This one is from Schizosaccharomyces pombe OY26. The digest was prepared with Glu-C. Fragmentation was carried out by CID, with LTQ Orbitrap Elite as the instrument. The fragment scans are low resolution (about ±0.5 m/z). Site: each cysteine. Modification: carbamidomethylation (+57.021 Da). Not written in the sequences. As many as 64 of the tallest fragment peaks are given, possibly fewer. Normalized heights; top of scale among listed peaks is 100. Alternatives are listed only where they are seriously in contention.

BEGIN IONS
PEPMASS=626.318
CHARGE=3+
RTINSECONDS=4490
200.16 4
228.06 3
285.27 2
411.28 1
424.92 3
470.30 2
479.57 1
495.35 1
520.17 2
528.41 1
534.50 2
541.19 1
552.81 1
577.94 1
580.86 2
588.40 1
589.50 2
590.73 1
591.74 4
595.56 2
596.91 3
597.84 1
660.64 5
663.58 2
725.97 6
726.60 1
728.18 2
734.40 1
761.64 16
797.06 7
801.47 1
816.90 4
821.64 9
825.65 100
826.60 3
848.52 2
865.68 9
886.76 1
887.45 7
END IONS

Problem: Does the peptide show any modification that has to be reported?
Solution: No, none.

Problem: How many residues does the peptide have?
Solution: Length: 18 residues.

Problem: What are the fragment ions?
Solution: 534.50 y4; 821.64 y7; 660.64 y12++; 725.97 y13++; 761.64 y14++; 797.06 y15++; 825.65 y16++; 865.68 b17++; 728.18 b15-H2O++; 200.16 a2

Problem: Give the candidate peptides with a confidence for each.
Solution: NLGAAMVGRSVSSLEEKE - 0.99